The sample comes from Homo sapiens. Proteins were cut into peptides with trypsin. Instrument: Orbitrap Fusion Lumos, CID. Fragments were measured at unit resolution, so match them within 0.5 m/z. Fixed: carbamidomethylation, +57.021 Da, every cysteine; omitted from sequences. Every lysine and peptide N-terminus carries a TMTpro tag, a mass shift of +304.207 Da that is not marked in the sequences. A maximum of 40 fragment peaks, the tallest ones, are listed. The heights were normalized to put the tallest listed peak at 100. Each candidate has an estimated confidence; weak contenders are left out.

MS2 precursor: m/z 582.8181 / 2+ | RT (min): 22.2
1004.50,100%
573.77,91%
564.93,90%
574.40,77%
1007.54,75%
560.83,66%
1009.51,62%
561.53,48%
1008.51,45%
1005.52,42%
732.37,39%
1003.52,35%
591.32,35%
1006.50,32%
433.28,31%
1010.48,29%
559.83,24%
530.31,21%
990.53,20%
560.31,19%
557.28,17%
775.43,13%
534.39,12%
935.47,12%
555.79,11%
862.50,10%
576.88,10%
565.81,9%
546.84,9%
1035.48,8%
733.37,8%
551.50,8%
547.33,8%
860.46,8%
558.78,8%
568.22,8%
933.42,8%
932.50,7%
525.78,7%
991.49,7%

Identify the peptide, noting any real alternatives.
QGTPSSQR - 99%

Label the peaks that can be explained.
433.28 (b1), 557.28 (y5-NH3), 573.77 (precursor-H2O(2+)), 591.32 (b3), 732.37 (y7), 733.37 (y7 isotope), 775.43 (b5), 862.50 (b6), 990.53 (b7), 991.49 (b7 isotope)

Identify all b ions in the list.
b1, b3, b5, b6 and b7.

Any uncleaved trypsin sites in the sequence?
No missed cleavages.